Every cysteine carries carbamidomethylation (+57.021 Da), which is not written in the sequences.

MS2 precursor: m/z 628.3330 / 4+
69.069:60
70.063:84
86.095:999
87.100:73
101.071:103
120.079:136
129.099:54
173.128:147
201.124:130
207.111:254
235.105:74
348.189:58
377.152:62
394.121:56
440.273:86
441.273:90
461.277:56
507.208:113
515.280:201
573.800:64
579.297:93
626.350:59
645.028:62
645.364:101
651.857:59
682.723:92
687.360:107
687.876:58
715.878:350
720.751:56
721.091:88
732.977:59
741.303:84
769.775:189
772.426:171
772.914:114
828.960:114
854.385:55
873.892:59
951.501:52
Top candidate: SFDYDLLIIGAGVGGHGAALHAVEK (90%)
PTMs: none
Calculated monoisotopic mass: 2509.2965 Da
Precursor error: +2.5 ppm
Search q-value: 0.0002
Observed mass: 2509.303 Da
Peak labels: imm(L/I) = 86.095 | imm(L/I)+i = 87.100 | imm(F) = 120.079 | a2 = 207.111 | b2 = 235.105 | int DYD = 394.121 | int DYDL = 507.208 | y17³⁺ = 515.280 | y12²⁺ = 573.800 | y14²⁺ = 651.857 | y15²⁺ = 687.360 | y16²⁺ = 715.878 | b6 = 741.303 | y17²⁺ = 772.426 | y18²⁺ = 828.960 | b7 = 854.385

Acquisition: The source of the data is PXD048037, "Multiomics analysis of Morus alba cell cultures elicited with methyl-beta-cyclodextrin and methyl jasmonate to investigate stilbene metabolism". The material is from Morus alba. Conditions of this sample: material: suspension culture cells; extract: total protein, phenol extraction, tryptic digest. Enzyme: trypsin. Fragmentation was carried out by CID, with 6550 iFunnel Q-TOF LC/MS as the instrument.